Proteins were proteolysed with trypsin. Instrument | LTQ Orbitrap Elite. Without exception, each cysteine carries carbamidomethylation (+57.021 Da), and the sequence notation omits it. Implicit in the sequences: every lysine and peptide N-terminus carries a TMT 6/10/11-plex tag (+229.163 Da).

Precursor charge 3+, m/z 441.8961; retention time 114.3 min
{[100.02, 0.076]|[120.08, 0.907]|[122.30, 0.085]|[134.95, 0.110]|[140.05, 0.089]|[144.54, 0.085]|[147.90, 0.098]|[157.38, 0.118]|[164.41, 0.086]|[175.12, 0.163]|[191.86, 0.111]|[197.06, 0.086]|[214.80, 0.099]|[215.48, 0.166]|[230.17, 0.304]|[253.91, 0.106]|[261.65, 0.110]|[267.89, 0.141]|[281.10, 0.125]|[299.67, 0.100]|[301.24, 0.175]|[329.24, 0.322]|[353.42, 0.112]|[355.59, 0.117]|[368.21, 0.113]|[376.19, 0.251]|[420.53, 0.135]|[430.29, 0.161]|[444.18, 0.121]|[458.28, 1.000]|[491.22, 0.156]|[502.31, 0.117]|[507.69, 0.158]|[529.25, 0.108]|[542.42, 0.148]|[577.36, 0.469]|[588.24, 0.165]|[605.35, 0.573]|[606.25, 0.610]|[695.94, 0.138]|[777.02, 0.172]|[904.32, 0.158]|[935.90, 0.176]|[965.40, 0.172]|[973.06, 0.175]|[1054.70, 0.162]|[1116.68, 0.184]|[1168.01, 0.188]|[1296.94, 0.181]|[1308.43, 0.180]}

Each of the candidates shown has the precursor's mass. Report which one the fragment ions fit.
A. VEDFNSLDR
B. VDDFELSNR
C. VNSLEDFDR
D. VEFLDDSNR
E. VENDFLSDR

Answer: D

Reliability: near certain, 99%
Fragment ions: 120.08 is imm. F, 175.12 is y1, 230.17 is whole tag, 301.24 is a1, 329.24 is b1, 376.19 is y3, 430.29 is a2, 458.28 is b2, 491.22 is y4, 577.36 is a3, 588.24 is y5-H2O, 605.35 is b3, 606.25 is y5